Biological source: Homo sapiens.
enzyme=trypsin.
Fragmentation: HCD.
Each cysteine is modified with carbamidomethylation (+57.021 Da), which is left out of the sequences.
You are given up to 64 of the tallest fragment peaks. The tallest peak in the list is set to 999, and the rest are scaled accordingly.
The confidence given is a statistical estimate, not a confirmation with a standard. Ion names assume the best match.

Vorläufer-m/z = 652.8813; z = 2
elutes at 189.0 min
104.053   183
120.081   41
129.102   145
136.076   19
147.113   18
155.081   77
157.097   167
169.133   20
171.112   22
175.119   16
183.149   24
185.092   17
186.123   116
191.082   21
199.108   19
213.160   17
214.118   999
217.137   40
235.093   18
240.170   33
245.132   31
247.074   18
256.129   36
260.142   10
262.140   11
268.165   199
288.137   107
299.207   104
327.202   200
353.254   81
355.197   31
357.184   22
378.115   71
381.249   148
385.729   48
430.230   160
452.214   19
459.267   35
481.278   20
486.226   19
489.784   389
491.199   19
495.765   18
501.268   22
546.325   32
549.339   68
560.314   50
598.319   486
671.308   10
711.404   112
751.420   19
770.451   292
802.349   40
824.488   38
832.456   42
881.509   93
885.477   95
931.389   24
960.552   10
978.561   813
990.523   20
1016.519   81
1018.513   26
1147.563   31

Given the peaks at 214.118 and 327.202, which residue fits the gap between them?
A residue mass of 113.084, that of leucine or isoleucine (L/I), matches the observed gap of 113.084.

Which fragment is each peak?
ion	m/z
y1-H2O+	129.102
y1+	147.113
internal-PG	155.081
internal-GL	171.112
a2+	186.123
b2+	214.118
y2+	262.140
internal-LPG	268.165
a3+	299.207
b3+	327.202
internal-LLPG	381.249
y4+	430.230
internal-PAPAD	452.214
b5+	481.278
y10++	489.784
y5+	501.268
y11++	546.325
internal-PGLLPA	549.339
y6+	598.319
y7+	711.404
y8+	824.488
y9+	881.509
y10-H2O+	960.552
y10+	978.561

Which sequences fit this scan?
#1 [+43.0058]-GLLPGLLPAPADK, near certain

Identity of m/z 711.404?
The signal at m/z 711.404 corresponds to y7+, namely the last 7 residues (LPAPADK), charge 1+.